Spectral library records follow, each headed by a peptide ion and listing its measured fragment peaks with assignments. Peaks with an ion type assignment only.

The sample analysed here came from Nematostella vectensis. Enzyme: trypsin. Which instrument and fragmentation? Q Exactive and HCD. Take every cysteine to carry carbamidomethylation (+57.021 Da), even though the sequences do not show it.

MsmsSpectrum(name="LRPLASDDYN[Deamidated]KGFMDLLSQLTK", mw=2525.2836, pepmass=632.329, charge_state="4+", x=[177.102,183.150,201.123,205.097,211.144,216.098,229.118,244.129,247.076,248.161,253.167,270.192,276.185,329.181,343.199,345.213,361.244,471.295,472.281,480.329,489.302,551.366,558.321,576.335,637.822,638.401,657.334,666.335,689.420,690.881,739.861,753.421,802.499,805.386,829.931,853.900,862.900,868.456,910.428,917.530,919.444,919.943,1031.514,1048.559,1146.537], intensity=[3,9,12,3,5,17,4,2,2,20,17,23,3,10,2,3,16,4,3,13,5,22,2,100,3,3,8,9,49,3,15,5,9,11,4,9,62,19,4,10,10,15,13,4,15], ann=["internal-GF-CO","internal-PL-CO","internal-LS","internal-GF","internal-PL","internal-SQ","internal-DL","internal-N[Deamidated]K","internal-MD","y2","b2-NH3","b2","b5++","internal-LSQ","internal-QLT","y6++","y3","y4-H2O","y4-NH3","b4","y4","b5","y5-H2O","y5","b11++","b6","b12-H2O++","b12++","y6","y12++","b13++","b7","y7","b14++","y14++","b15-H2O++","b15++","b8","b16-H2O++","y8","b16++","b16++ 13C","b9","y9","b10"])
Confidence: very high

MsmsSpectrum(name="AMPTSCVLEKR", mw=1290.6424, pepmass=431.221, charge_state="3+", x=[102.055,104.053,133.043,171.113,175.090,175.119,181.098,189.087,199.108,203.085,248.070,268.129,286.140,303.214,347.136,363.862,402.723,437.235,446.170,446.239,487.759,488.257,496.763,536.778,545.284,644.409,804.445,891.470,992.515], intensity=[7,6,7,38,90,25,3,2,20,20,4,8,3,29,2,100,12,2,12,31,3,4,55,2,71,16,12,35,26], ann=["imm(E)","imm(M)","imm(C(cam))","internal-PT-CO","a2","y1","internal-PT-H2O","internal-TS","internal-PT","b2","internal-SC","internal-PTS-H2O","internal-PTS","y2","internal-SCV","y9+++","y6++","y7-H2O++","internal-PTSC","y7++","y8-H2O++","y8-H2O++ 13C","y8++","y9-NH3++","y9++","y5","y6","y7","y8"])
Confidence: very high

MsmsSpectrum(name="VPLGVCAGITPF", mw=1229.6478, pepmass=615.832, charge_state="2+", x=[86.097,120.081,197.127,242.149,263.139,268.167,289.097,339.238,364.186,367.234,466.301,598.299,697.370,754.391,867.469,950.518], intensity=[84,23,3,3,100,3,10,3,12,7,3,2,2,8,6,3], ann=["imm(L/I)","imm(F)","b2","internal-AGI","y2","internal-PLG","internal-CAG","a4","y3","b4","b5","internal-PLGVCA","b7","b8","b9","b10-H2O"])
Confidence: very high